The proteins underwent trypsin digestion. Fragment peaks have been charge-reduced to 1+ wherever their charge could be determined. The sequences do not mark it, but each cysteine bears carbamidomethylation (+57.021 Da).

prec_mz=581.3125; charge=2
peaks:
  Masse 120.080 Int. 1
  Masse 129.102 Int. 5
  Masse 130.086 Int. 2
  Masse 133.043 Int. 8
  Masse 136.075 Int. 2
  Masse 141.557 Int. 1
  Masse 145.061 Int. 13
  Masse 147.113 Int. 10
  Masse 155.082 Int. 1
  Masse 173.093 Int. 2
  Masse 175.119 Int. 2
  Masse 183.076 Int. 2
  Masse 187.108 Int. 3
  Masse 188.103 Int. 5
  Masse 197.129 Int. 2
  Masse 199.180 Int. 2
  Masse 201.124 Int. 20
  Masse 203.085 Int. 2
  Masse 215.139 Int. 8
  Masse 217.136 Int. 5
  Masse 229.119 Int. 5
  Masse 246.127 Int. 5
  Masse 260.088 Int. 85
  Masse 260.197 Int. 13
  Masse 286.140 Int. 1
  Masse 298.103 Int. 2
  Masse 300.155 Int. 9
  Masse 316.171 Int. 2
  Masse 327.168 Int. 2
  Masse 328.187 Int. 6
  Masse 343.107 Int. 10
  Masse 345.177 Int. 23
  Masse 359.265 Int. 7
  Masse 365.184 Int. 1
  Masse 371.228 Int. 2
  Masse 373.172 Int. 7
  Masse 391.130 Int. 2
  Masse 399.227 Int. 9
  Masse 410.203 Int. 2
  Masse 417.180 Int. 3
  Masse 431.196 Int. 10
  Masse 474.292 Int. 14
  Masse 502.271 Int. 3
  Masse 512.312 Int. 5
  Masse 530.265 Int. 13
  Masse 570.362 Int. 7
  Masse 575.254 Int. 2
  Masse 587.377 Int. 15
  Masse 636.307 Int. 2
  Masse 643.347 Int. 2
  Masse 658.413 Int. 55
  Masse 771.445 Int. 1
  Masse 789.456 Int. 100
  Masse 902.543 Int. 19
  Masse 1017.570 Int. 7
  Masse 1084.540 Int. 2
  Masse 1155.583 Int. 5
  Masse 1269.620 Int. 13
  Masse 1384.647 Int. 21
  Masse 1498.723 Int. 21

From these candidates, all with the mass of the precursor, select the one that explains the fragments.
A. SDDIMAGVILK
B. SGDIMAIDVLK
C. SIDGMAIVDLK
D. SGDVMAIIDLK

The answer is B.

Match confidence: 99%
Labelled peaks:
147.11: y1
260.20: y2
359.27: y3
474.29: y4
587.38: y5
658.41: y6
789.46: y7
902.54: y8
1017.57: y9
145.06: b2
260.09: b3
373.17: b4
575.25: b6
129.10: y1-H2O
130.09: y1-NH3
771.45: y7-H2O
345.18: a4
201.12: internal-DI-CO
203.09: internal-MA
229.12: internal-DI
286.14: internal-GDI
300.16: internal-AID
316.17: internal-IMA
328.19: internal-IDV
399.23: internal-AIDV
417.18: internal-GDIM
431.20: internal-DIMA